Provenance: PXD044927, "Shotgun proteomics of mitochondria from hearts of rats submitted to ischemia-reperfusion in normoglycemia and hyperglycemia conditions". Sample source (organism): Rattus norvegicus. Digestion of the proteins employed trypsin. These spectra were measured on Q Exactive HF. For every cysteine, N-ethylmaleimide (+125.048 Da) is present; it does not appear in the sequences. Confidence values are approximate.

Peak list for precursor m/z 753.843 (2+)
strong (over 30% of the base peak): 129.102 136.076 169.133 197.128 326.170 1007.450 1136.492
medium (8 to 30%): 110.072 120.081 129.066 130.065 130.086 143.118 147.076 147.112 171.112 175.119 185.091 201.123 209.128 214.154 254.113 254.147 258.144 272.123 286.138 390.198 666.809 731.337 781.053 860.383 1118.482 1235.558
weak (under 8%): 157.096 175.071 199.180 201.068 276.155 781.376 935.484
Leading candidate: SSPVEFECINEK, very strong
Molecular formula: C65H99N15O24S; Calculated mass: 1505.6708 Da; Explained intensity: 73%; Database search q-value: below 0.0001; Protein: Copine 3 (Cpne3, D3ZLA3); Residues: 337-348; Species: Rattus norvegicus; Precursor neutral mass: 1505.671 Da
Fragment matches:
147.112 y1
276.155 y2
390.198 y3
731.337 y5
860.383 y6
1007.450 y7
1136.492 y8
1235.558 y9
666.809 y10++
175.071 b2
272.123 b3
129.102 y1-H2O
130.086 y1-NH3
258.144 y2-H2O
1118.482 y8-H2O
254.113 b3-H2O
147.076 a2
157.096 int. SP-CO
169.133 int. PV-CO
185.091 int. SP
197.128 int. PV
326.170 int. PVE
120.081 F immonium